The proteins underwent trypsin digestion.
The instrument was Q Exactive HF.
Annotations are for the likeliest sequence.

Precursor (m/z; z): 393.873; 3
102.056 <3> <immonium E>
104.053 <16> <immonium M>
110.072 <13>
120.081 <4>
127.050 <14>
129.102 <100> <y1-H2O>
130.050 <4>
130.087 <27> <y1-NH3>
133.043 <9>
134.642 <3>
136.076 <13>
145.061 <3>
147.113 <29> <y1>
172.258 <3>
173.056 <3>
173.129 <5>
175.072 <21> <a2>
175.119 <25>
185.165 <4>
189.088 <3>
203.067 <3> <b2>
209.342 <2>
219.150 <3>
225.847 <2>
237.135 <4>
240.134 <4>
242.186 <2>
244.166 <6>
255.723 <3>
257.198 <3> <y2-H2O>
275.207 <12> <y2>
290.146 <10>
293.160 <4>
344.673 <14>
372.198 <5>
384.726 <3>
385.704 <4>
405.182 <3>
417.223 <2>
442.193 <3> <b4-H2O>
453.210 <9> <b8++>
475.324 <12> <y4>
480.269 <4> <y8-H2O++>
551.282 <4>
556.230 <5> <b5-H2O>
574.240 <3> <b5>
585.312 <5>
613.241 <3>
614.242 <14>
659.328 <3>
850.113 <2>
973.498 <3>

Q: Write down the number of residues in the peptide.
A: Residues: 10.

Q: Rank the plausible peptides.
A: DSEKNMSIKK
Match confidence: 0.98

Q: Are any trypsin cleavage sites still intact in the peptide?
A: 2: after K4 and K9.